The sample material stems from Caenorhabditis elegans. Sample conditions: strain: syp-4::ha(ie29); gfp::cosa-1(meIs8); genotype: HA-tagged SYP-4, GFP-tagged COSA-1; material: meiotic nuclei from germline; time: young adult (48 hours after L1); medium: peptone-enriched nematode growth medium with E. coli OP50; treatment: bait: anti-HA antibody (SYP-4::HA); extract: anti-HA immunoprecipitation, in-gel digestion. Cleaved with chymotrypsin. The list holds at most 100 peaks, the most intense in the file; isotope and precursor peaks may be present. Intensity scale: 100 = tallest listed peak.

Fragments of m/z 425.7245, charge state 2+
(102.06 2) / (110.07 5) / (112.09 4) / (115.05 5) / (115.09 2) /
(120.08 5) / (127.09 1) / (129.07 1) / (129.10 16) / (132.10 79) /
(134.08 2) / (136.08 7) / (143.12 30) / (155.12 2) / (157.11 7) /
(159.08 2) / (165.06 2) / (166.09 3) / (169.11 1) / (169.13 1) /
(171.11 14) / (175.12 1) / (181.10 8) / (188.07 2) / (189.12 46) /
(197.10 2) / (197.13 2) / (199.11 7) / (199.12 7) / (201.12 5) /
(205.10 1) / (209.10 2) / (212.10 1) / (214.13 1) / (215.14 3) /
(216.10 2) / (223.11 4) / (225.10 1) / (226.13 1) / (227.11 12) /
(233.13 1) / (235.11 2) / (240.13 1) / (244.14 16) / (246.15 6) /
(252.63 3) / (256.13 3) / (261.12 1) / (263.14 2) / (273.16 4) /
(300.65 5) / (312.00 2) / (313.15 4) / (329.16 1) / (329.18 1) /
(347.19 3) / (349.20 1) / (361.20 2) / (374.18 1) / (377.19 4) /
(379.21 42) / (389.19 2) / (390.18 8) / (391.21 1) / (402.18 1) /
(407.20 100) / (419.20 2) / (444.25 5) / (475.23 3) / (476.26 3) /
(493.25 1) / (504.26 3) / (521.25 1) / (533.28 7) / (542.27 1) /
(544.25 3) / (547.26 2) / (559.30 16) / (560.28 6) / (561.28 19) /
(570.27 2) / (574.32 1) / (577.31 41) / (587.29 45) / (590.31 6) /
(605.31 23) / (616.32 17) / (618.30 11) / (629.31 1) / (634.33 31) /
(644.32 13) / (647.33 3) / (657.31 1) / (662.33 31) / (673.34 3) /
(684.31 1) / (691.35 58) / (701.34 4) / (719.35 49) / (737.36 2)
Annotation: 132.10 -> y1, 189.12 -> y2, 246.15 -> y3, 347.19 -> y4, 444.25 -> y5, 244.14 -> b2, 407.20 -> b3, 504.26 -> b4, 252.63 -> b4 2+, 605.31 -> b5, 662.33 -> b6, 719.35 -> b7, 171.11 -> y2-H2O, 329.18 -> y4-H2O, 226.13 -> b2-H2O, 227.11 -> b2-NH3, 389.19 -> b3-H2O, 390.18 -> b3-NH3, 587.29 -> b5-H2O, 644.32 -> b6-H2O, 701.34 -> b7-H2O, 379.21 -> a3, 476.26 -> a4, 577.31 -> a5, 634.33 -> a6, 691.35 -> a7, 115.05 -> internal GG, 159.08 -> internal TG, 181.10 -> internal PT-H2O, 199.11 -> internal PT, 216.10 -> internal TGG, 233.13 -> internal YP-CO, 256.13 -> internal PTG, 261.12 -> internal YP, 313.15 -> internal PTGG, 112.09 -> immonium R-NH3, 136.08 -> immonium Y
Likeliest peptide: RSYPTGGL
Certainty: 99%
Mods: none | Share of listed intensity explained: 73% | Protein match: Translocon Sec61/SecY plug domain-containing protein (sec-61.a, O18239) | Location: 331-338 | Measured neutral mass: 849.434 Da | Order not fixed by the main ion series: R1-S2